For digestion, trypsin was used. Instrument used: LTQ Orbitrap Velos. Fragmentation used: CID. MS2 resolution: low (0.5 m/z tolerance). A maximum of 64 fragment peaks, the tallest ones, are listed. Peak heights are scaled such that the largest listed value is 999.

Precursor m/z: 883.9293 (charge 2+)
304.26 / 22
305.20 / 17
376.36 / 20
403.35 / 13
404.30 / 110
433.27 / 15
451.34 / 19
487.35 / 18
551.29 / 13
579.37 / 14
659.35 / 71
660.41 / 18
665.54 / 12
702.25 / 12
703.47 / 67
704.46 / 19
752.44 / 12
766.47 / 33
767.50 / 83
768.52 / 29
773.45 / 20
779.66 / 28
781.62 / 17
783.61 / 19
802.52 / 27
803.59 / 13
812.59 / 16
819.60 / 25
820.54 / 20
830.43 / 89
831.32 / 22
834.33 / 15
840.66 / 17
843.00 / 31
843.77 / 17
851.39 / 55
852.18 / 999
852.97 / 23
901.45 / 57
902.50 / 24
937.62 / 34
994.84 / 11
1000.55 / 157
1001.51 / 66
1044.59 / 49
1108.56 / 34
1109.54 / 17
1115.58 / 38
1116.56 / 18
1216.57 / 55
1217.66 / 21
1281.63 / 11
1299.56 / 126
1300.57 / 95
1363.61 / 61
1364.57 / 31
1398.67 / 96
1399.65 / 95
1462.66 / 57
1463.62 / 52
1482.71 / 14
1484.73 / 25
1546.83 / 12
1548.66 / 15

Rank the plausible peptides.
[iTRAQ8plex]-VM[Oxidation]TDVAGNPEEER
Confidence: 99%

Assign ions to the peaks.
y_2 at 304.26, a_1 at 376.36, b_1 at 404.30, y_3 at 433.27, y_5 at 659.35, y_5 13C at 660.41, b_4 at 767.50, b_4 13C at 768.52, y_7 at 830.43, y_7 13C at 831.32, y_8 at 901.45, y_8 13C at 902.50, b_6 at 937.62, y_9 at 1000.55, y_9 13C at 1001.51, b_8 at 1108.56, b_8 13C at 1109.54, y_10 at 1115.58, y_10 13C at 1116.56, y_11 at 1216.57, y_11 13C at 1217.66, y_12 at 1363.61, y_12 13C at 1364.57

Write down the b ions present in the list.
b1, b4, b6 and b8.